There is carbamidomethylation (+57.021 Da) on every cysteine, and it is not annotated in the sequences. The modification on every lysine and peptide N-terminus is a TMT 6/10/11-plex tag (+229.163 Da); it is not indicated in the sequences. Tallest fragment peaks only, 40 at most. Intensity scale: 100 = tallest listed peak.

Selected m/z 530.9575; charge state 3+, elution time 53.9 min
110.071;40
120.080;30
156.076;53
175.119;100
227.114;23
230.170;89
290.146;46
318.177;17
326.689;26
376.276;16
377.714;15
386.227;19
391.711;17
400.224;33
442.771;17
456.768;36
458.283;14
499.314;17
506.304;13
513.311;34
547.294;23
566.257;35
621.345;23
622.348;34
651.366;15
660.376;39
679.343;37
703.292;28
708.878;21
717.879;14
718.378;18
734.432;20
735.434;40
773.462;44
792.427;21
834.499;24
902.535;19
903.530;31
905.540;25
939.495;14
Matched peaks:
110.071,immonium H
120.080,immonium F
175.119,y1
230.170,whole tag
290.146,y2
318.177,b3-NH3²⁺
326.689,b3²⁺
391.711,b4-NH3²⁺
400.224,b4²⁺
456.768,b5²⁺
506.304,b2-NH3
513.311,b6²⁺
566.257,y4
651.366,b8²⁺
679.343,y5
708.878,b9²⁺
792.427,y6
939.495,y7
Leading candidate: RHEFLIFEDR (99%)
Formula: C70[13C]4H112N19[15N]O19; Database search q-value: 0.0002; Protein match: Uridine 5'-monophosphate synthase (Umps, P13439); Protein positions: 304-313

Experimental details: The study covers Homo sapiens and Mus musculus. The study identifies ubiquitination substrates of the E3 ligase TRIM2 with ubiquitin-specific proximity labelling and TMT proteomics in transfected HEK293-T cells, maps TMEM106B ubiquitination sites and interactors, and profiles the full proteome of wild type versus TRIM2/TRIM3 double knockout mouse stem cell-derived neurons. Cleaved with trypsin. Fragmentation was carried out by HCD.